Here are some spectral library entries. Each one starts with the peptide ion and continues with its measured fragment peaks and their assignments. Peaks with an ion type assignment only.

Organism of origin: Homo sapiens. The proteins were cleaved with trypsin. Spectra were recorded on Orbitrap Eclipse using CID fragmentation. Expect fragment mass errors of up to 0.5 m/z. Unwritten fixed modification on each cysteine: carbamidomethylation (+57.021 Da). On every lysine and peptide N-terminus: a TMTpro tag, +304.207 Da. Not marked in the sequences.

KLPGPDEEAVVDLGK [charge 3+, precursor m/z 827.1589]
425.7 <83> (b2^2)
451.3 <134> (y1)
508.3 <324> (y2)
509.3 <52> (y2 13C)
608.9 <436> (b6^2)
621.5 <346> (y3)
622.5 <53> (y3 13C)
673.5 <154> (b7^2)
736.5 <540> (y4)
773.5 <999> (b9^2)
815.5 <75> (y13^2)
835.5 <184> (y5)
836.5 <48> (y5 13C)
850.6 <172> (b2)
930.1 <978> (b12^2)
934.7 <114> (y6)
986.5 <336> (b13^2)
1005.7 <88> (y7)
1015.0 <124> (b14^2)
1263.8 <91> (y9)
1629.9 <50> (y13)
Conf.: 99%

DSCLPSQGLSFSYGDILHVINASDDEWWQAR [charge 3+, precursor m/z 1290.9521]
780.4 <601> (b4)
864.0 <191> (y14^2)
875.4 <522> (y6)
977.1 <253> (y16^2)
990.4 <301> (y7)
1092.6 <185> (b7)
1141.8 <557> (b18^2)
1191.2 <755> (b19^2)
1192.5 <412> (y9)
1248.0 <569> (b20^2)
1252.6 <174> (y21-H2O^2)
1262.7 <256> (b9)
1263.6 <266> (y10)
1264.6 <193> (y10 13C)
1349.7 <177> (b10)
1377.6 <848> (y11)
1378.6 <222> (y11 13C)
1441.5 <363> (b24^2)
1490.7 <999> (y12)
1491.7 <438> (y12 13C)
1496.9 <209> (b11)
1498.9 <606> (b25^2)
1546.5 <600> (y27^2)
1589.7 <433> (y13)
1590.8 <307> (y13 13C)
1726.7 <886> (y14)
1727.7 <296> (y14 13C)
1849.1 <378> (b30^2)
1918.9 <331> (b15)
Conf.: 99%

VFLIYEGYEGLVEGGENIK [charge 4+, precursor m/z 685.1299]
451.4 <999> (y1)
452.4 <233> (y1 13C)
461.3 <205> (y6^2)
526.0 <301> (y7^2)
564.5 <289> (y2)
575.5 <388> (y8^2)
651.6 <82> (y10-H2O^2)
660.6 <969> (y10^2)
664.4 <202> (b3)
665.5 <54> (b3 13C)
710.1 <197> (b9^2)
725.1 <411> (y11^2)
738.7 <328> (b10^2)
777.5 <648> (b4)
778.5 <204> (b4 13C)
795.1 <606> (b11^2)
806.7 <317> (y12^2)
835.2 <782> (y13^2)
844.7 <787> (b12^2)
899.7 <230> (y14^2)
909.2 <380> (b13^2)
937.7 <104> (b14^2)
940.6 <127> (b5)
981.2 <157> (y15^2)
1069.7 <94> (b6)
1087.8 <79> (b17^2)
1126.6 <133> (b7)
1127.7 <60> (b7 13C)
Conf.: 99%